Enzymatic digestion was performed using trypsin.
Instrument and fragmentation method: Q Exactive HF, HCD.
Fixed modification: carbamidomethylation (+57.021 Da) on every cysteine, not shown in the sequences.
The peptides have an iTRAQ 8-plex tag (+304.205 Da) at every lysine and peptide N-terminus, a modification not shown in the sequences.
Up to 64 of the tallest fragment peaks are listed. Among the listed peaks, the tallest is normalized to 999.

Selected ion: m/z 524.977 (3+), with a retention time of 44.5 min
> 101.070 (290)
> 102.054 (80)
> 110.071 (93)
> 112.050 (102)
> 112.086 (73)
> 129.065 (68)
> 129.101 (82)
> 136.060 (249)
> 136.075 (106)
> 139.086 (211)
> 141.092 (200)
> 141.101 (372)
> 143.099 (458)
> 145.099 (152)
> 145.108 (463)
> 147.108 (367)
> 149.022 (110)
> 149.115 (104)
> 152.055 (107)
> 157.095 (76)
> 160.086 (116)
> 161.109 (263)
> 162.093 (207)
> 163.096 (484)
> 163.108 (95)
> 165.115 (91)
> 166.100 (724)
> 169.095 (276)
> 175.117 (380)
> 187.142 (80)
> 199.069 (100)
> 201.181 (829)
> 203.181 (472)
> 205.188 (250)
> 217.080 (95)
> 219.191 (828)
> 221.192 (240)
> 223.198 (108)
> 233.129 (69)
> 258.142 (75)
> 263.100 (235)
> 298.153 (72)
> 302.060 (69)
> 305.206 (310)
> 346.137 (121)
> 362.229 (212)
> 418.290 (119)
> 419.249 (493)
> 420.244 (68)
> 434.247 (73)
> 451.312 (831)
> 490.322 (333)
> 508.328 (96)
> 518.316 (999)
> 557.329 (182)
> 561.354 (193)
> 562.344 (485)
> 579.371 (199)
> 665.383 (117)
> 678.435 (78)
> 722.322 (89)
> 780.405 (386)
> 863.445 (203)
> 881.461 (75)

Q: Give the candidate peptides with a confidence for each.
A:
#1 GGVFDTIQK, probability 99%

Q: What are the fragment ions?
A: 101.070 (immonium Q), 305.206 (cleaved tag), 362.229 (b1), 419.249 (b2), 451.312 (y1), 490.322 (a3), 518.316 (b3), 561.354 (y2-H2O), 562.344 (y2-NH3), 579.371 (y2), 665.383 (b4), 780.405 (b5), 863.445 (b6-H2O), 881.461 (b6)

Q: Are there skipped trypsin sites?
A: No missed cleavages.